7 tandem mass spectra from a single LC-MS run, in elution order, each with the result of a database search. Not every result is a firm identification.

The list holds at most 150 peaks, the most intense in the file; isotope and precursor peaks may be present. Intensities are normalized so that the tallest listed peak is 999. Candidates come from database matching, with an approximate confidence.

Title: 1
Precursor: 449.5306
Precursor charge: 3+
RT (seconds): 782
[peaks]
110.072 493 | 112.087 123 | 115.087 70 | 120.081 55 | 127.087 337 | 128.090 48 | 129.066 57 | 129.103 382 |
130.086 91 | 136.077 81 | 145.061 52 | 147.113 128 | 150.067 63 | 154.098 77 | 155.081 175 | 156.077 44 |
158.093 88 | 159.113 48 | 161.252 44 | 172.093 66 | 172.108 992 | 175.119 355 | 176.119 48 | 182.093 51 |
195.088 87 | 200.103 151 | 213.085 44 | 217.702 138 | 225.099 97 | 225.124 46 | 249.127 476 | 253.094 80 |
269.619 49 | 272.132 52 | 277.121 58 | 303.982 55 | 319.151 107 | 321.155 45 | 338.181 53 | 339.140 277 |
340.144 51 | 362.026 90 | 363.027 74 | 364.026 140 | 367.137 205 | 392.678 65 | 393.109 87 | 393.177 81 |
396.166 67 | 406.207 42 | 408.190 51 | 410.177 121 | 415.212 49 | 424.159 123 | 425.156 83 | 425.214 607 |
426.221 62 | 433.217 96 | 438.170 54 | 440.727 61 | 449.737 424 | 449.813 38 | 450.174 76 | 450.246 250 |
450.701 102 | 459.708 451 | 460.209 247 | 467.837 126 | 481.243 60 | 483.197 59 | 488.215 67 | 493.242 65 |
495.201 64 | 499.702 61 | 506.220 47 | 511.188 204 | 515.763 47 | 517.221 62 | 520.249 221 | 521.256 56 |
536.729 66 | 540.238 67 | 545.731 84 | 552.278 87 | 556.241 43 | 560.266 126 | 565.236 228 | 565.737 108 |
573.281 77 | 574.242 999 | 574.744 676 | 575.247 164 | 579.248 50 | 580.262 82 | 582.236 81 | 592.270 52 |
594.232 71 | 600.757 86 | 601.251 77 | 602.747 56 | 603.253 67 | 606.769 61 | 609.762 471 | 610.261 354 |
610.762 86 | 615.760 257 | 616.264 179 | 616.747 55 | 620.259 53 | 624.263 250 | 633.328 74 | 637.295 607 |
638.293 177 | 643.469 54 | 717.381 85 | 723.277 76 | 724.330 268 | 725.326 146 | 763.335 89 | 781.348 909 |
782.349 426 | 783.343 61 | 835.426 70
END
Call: [Carbamidomethyl]-AAGGDHGSPDSYR
Confidence: medium
Marked peaks:
110.07  immonium H
112.09  immonium R-NH3
129.07  b1
136.08  immonium Y
145.06  internal GS
158.09  y1-NH3
172.11  a2
175.12  y1
182.09  b2-H2O
195.09  internal HG
200.10  b2
213.09  internal PD
225.10  internal DH-CO
253.09  internal DH
319.15  y5++
321.16  y2-NH3
338.18  y2
367.14  internal GGDH
408.19  y3-NH3
425.21  y3
426.22  y3 iso1
459.71  y8++
460.21  y8++ iso1
517.22  y9++
536.73  y10-H2O++
540.24  y4
545.73  y10++
565.24  y11-H2O++
565.74  y11-H2O++ iso1
574.24  y11++
574.74  y11++ iso1
575.25  y11++ iso2
600.76  y12-H2O++
609.76  y12++
610.26  y12++ iso1
610.76  y12++ iso2
637.30  y5
638.29  y5 iso1
724.33  y6
763.34  y7-H2O
781.35  y7
782.35  y7 iso1

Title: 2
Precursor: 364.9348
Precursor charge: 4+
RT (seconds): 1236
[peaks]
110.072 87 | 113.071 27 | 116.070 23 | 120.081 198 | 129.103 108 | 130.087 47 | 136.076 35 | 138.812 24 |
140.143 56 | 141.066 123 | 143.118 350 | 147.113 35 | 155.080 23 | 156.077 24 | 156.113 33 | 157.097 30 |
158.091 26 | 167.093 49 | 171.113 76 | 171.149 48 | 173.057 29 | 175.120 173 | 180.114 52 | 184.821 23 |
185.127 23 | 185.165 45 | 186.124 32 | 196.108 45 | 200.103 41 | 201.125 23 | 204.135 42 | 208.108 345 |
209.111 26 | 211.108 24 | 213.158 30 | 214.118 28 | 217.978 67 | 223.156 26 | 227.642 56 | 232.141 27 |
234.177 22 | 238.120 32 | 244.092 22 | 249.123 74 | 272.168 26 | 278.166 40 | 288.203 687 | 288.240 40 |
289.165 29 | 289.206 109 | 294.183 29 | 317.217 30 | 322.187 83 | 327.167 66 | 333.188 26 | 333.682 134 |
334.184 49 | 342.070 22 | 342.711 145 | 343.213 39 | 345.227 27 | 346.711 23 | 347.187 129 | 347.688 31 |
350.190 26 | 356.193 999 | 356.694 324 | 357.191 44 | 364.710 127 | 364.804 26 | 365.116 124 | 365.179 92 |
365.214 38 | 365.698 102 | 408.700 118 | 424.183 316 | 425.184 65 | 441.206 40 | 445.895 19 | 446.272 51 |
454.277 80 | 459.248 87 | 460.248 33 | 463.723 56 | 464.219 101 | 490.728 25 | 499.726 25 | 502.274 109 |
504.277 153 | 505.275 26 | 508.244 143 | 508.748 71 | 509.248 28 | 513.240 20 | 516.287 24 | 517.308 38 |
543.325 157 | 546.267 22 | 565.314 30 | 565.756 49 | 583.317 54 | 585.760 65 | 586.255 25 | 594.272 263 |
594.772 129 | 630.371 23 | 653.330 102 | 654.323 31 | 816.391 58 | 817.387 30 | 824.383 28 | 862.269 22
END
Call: AVVGDAQYH[Carbamidomethyl]HFR
Confidence: medium
Marked peaks:
110.07  immonium H
120.08  immonium F
136.08  immonium Y
143.12  a2
158.09  y1-NH3
171.11  b2
175.12  y1
244.09  internal GDA
322.19  y2
327.17  y4++
408.70  y5++
459.25  y3
460.25  y3 iso1
464.22  y6-NH3++
490.73  b9-H2O++
508.24  y7++
508.75  y7++ iso1
509.25  y7++ iso2
565.76  y8++
585.76  y9-NH3++
594.27  y9++
594.77  y9++ iso1
653.33  y4
816.39  y5
817.39  y5 iso1

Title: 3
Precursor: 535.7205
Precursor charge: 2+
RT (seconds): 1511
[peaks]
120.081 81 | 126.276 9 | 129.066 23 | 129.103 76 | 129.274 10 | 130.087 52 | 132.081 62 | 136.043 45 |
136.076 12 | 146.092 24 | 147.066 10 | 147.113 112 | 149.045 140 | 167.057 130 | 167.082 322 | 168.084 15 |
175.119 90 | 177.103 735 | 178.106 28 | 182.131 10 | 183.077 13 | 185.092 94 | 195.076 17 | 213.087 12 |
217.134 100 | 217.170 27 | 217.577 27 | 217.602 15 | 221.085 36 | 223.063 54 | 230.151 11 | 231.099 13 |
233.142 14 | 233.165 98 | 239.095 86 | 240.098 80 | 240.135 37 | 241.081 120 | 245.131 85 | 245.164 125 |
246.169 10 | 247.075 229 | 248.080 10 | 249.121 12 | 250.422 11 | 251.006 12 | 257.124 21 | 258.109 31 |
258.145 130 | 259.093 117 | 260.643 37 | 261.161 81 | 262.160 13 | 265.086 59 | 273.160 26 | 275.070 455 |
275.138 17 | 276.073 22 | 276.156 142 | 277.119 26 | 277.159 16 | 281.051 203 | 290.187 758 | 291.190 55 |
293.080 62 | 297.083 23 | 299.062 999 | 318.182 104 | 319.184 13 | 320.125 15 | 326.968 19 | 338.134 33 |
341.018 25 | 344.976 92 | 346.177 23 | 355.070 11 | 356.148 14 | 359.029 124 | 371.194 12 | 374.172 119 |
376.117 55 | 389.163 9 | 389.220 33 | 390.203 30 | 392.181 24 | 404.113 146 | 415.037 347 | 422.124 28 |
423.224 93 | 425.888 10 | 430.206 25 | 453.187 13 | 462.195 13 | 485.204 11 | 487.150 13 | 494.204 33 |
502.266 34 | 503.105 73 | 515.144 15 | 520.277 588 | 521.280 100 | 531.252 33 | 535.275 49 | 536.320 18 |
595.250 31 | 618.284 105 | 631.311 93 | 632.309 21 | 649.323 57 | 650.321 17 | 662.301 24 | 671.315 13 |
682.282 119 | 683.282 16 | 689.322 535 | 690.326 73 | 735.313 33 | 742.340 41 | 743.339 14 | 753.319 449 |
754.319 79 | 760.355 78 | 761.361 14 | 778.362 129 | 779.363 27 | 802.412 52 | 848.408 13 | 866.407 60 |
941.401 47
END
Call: EM[Dioxidation]EEPFEK
Confidence: fairly high
Monoisotopic mass: 1069.4274 Da
Explained intensity: 26%
Marked peaks:
120.08  immonium F
129.10  y1-H2O
130.09  y1-NH3
147.11  y1
258.15  y2-H2O
260.64  y4++
265.09  a2
275.07  b2-H2O
276.07  b2-H2O iso1
276.16  y2
277.16  y2 iso1
293.08  b2
338.13  internal EEP-H2O
356.15  internal EEP
374.17  internal EPF
404.11  b3-H2O
422.12  b3
423.22  y3
462.20  y7-H2O++
502.27  y4-H2O
520.28  y4
521.28  y4 iso1
631.31  y5-H2O
632.31  y5-H2O iso1
649.32  y5
650.32  y5 iso1
760.36  y6-H2O
761.36  y6-H2O iso1
778.36  y6
779.36  y6 iso1
941.40  y7

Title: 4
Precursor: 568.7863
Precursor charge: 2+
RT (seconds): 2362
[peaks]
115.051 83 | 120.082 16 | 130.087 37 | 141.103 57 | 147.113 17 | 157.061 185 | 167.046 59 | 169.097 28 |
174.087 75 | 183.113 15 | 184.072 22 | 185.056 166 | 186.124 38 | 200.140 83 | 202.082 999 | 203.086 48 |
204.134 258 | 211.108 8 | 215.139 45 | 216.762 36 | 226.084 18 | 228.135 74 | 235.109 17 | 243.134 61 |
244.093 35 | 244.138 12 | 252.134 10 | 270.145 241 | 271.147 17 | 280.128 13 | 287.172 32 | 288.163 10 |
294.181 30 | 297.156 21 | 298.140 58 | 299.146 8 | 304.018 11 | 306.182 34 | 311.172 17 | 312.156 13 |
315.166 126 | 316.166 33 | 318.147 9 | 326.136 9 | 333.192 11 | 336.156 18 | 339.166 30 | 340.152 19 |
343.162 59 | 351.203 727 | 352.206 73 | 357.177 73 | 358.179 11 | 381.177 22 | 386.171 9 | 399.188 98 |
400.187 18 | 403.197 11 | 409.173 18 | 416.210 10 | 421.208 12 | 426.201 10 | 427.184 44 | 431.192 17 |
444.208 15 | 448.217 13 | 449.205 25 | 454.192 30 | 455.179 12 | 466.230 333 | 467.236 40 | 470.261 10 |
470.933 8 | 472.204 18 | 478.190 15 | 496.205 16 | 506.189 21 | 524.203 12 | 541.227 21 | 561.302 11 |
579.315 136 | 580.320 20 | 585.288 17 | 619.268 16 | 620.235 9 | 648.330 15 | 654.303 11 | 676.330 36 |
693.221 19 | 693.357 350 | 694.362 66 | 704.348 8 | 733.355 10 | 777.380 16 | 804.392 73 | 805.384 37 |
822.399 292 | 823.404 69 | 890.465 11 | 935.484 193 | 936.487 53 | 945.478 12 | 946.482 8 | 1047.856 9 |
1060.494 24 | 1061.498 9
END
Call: SNLENIDFK[Carbamidomethyl]
Confidence: medium
Marked peaks:
120.08  immonium F
174.09  a2
184.07  b2-H2O
185.06  b2-NH3
186.12  y1-H2O
200.14  internal NL-CO
202.08  b2
203.09  b2 iso1
204.13  y1
215.14  internal LE-CO
226.08  internal EN-H2O
228.14  internal NL
243.13  internal LE
244.09  internal EN
244.14  internal LE iso1
287.17  a3
297.16  b3-H2O
298.14  b3-NH3
299.15  b3-NH3 iso1
315.17  b3
333.19  y2-H2O
339.17  internal NLE-H2O
343.16  internal NID
351.20  y2
352.21  y2 iso1
357.18  internal NLE
358.18  internal NLE iso1
426.20  b4-H2O
427.18  b4-NH3
444.21  b4
448.22  y3-H2O
449.21  y3-NH3
466.23  y3
467.24  y3 iso1
470.26  internal LENI
472.20  internal ENID
541.23  b5-NH3
561.30  y4-H2O
579.32  y4
580.32  y4 iso1
654.30  b6-NH3
676.33  y5-NH3
693.36  y5
694.36  y5 iso1
804.39  y6-H2O
822.40  y6
823.40  y6 iso1
935.48  y7
936.49  y7 iso1

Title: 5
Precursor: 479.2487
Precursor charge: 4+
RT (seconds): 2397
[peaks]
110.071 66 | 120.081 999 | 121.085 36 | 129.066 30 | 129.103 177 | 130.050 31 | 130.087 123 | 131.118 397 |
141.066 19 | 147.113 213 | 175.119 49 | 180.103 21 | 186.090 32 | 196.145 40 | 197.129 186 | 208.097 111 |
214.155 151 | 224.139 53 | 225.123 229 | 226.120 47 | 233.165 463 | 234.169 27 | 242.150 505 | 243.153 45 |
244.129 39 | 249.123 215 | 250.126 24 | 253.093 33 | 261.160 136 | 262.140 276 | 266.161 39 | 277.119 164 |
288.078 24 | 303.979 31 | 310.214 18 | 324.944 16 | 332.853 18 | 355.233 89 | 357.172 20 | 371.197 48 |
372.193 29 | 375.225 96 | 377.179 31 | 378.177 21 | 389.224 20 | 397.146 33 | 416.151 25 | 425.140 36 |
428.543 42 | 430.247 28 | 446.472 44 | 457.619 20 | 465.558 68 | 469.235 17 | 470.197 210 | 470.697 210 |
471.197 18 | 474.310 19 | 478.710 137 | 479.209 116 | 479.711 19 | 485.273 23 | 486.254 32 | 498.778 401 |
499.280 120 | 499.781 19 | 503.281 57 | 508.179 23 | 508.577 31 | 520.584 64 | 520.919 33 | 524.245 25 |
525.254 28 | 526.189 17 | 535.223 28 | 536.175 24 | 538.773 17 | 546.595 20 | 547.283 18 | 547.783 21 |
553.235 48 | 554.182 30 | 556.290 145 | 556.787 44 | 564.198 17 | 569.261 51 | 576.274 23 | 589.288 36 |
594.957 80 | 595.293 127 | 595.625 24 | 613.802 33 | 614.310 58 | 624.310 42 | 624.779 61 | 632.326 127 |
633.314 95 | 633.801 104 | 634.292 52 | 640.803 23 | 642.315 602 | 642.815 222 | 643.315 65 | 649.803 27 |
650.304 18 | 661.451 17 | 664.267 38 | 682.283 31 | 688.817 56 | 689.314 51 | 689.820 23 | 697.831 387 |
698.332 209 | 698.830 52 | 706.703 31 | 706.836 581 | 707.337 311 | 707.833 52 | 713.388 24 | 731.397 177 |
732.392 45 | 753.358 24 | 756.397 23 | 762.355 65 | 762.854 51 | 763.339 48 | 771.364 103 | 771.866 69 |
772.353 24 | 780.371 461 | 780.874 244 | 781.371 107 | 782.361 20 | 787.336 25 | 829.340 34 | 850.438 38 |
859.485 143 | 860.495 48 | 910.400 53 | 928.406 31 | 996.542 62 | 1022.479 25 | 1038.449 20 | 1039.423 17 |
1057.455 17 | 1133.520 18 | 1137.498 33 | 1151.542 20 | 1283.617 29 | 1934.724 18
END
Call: LQLFEGDDHKVEQLDK
Confidence: high
Monoisotopic mass: 1912.9531 Da
Explained intensity: 72%
Specificity: one end was not made by the enzyme
Marked peaks:
110.07  immonium H
120.08  immonium F
121.09  immonium F iso1
129.10  y1-H2O
130.09  y1-NH3
147.11  y1
214.16  a2
224.14  b2-H2O
225.12  b2-NH3
233.17  internal LF-CO
234.17  internal LF-CO iso1
242.15  b2
243.15  b2 iso1
244.13  y2-H2O
249.12  internal FE-CO
250.13  internal FE-CO iso1
253.09  internal DH
261.16  internal LF
262.14  y2
266.16  internal HK
277.12  internal FE
332.85  y8+++
355.23  b3
371.20  y9+++
375.23  y3
425.14  internal GDDH
428.54  y11+++
430.25  y7++
485.27  b4-NH3
486.25  y4-NH3
498.78  y8++
499.28  y8++ iso1
499.78  y8++ iso2
503.28  y4
520.58  y13+++
520.92  y13+++ iso1
547.28  y9-H2O++
547.78  y9-NH3++
556.29  y9++
556.79  y9++ iso1
613.80  y10++
614.31  b5-NH3
632.33  y5
633.31  b11-NH3++
633.80  y11-NH3++
642.32  y11++
642.82  y11++ iso1
643.32  y11++ iso2
697.83  b12-NH3++
698.33  b12-NH3++ iso1
698.83  b12-NH3++ iso2
706.84  y12++
707.34  y12++ iso1
707.83  y12++ iso2
713.39  y6-H2O
731.40  y6
771.36  y13-H2O++
771.87  y13-H2O++ iso1
780.37  y13++
780.87  y13++ iso1
781.37  y13++ iso2
859.49  y7
860.50  y7 iso1
996.54  y8
1038.45  b9-NH3
1283.62  y11

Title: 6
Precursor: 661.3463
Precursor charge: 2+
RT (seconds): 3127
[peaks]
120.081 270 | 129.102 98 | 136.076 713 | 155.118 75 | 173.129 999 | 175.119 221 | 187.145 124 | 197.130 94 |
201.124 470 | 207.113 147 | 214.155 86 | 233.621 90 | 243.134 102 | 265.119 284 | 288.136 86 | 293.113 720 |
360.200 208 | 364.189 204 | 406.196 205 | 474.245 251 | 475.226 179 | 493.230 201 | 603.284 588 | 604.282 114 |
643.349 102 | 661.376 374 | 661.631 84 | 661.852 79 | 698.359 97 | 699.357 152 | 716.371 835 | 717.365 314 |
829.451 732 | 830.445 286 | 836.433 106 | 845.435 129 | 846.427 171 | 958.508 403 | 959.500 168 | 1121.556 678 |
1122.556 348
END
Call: SIYELLENGQR
Confidence: high
Monoisotopic mass: 1320.6674 Da
Explained intensity: 75%
Specificity: one end was not made by the enzyme
Marked peaks:
136.08  immonium Y
173.13  a2
175.12  y1
201.12  b2
243.13  internal EL
265.12  internal YE-CO
293.11  internal YE
360.20  y3
364.19  b3
406.20  internal IYE
474.25  y4
475.23  b4-H2O
493.23  b4
603.28  y5
604.28  y5 iso1
698.36  y6-H2O
699.36  y6-NH3
716.37  y6
829.45  y7
958.51  y8
1121.56  y9
1122.56  y9 iso1

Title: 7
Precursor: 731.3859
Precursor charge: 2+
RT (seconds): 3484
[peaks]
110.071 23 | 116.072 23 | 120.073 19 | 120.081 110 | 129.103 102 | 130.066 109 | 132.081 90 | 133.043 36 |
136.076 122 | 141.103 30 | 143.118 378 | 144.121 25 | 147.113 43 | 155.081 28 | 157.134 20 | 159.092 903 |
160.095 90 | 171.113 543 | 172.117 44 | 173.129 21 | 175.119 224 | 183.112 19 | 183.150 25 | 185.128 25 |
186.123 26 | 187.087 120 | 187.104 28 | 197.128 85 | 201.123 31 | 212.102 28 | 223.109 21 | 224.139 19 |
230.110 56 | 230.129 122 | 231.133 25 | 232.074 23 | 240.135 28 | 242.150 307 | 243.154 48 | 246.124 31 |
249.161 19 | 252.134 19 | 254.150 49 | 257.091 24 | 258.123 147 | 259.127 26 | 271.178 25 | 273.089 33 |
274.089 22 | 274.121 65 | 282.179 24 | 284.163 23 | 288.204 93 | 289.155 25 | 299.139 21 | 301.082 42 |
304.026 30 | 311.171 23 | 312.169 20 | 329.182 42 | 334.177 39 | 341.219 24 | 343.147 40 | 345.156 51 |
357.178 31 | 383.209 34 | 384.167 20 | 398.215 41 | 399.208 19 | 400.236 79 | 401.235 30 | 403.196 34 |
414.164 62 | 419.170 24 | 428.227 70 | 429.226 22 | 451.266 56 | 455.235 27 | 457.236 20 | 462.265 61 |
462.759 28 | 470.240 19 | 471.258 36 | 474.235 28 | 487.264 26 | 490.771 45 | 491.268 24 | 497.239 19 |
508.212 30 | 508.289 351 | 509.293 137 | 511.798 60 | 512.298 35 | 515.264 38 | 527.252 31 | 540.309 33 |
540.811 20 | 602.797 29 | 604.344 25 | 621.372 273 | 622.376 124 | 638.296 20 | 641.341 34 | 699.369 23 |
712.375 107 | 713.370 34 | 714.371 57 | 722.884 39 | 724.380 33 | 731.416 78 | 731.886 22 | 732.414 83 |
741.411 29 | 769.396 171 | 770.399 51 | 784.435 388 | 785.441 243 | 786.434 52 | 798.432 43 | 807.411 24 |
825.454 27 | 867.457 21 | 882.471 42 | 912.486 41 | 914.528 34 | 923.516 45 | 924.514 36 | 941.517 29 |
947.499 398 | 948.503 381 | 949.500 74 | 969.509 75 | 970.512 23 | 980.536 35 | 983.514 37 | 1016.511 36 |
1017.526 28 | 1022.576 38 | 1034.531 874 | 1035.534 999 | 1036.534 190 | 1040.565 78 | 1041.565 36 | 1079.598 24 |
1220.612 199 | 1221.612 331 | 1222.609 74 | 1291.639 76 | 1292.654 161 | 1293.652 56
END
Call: GLAWSYYIGYLR
Confidence: high
Monoisotopic mass: 1460.7452 Da
Explained intensity: 65%
Specificity: one end was not made by the enzyme
Marked peaks:
136.08  immonium Y
143.12  a2
144.12  a2 iso1
157.13  internal LA-CO
159.09  immonium W
160.10  immonium W iso1
171.11  b2
172.12  b2 iso1
175.12  y1
185.13  internal LA
224.14  b3-H2O
230.13  internal AW-CO
231.13  internal AW-CO iso1
242.15  b3
243.15  b3 iso1
246.12  internal WS-CO
258.12  internal AW
259.13  internal AW iso1
271.18  y2-NH3
274.12  internal WS
288.20  y2
334.18  internal YIG
345.16  internal AWS
400.24  a4
414.16  internal SYY
428.23  b4
429.23  b4 iso1
451.27  y3
487.26  a5
497.24  internal YYIG
508.29  y4
509.29  y4 iso1
515.26  b5
527.25  internal SYYI
604.34  y5-NH3
621.37  y5
622.38  y5 iso1
784.44  y6
785.44  y6 iso1
947.50  y7
948.50  y7 iso1
949.50  y7 iso2
1016.51  y8-H2O
1034.53  y8
1035.53  y8 iso1
1036.53  y8 iso2
1220.61  y9
1291.64  y10

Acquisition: Species: Homo sapiens. The digestion used trypsin. MS/MS on Q Exactive, fragmentation by HCD.